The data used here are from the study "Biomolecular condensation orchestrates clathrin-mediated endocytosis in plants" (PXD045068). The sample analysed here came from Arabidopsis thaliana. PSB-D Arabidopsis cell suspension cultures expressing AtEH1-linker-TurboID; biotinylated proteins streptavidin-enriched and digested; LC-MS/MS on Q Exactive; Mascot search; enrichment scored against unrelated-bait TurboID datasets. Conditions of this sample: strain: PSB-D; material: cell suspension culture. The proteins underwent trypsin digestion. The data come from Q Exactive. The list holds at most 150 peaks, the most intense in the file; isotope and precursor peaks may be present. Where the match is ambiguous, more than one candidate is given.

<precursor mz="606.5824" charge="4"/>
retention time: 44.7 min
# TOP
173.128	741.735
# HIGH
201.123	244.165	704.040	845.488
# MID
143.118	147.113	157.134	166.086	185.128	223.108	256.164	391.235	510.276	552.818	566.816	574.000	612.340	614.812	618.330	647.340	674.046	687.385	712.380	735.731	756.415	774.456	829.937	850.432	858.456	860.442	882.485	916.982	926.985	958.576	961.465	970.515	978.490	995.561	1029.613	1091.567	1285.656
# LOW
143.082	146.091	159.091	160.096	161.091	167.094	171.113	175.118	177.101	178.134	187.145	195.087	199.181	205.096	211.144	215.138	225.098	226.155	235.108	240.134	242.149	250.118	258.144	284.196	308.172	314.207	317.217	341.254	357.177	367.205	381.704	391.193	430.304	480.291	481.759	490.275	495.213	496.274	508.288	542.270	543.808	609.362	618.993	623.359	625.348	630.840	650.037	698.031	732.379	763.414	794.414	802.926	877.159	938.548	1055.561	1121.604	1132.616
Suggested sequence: SILGLSHGFLLGHLQSSGLDFPK
How sure: 0.99
Mods: none | Molecular formula: C112H175N29O31 | Calculated monoisotopic mass: 2422.3009 Da | Intensity explained: 57% | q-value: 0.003 | Protein's organism: Arabidopsis thaliana | Observed mass: 2422.300 Da | Peptide ends: one end was not made by the enzyme | Stretches of unproven order: S1-I2, G4-L5, S16-D20
Ion assignments:
147.113	y1
244.165	y2
391.235	y3
850.432	y8
978.490	y9
1091.567	y10
614.812	y11 2+
1285.656	y12
756.415	y14 2+
829.937	y15 2+
858.456	y16 2+
926.985	y17 2+
618.330	y17 3+
970.515	y18 2+
647.340	y18 3+
1055.561	y20 2+
704.040	y20 3+
741.735	y21 3+
201.123	b2
314.207	b3
226.155	y2-H2O
961.465	y9-NH3
173.128	a2
143.118	internal LG-CO
167.094	internal HG-CO
171.113	internal LG
177.101	internal GF-CO
195.087	internal HG
205.096	internal GF
225.098	internal SH
240.134	internal GLS-H2O
242.149	internal LQ
258.144	internal GLS
284.196	internal ILG
308.172	internal LGH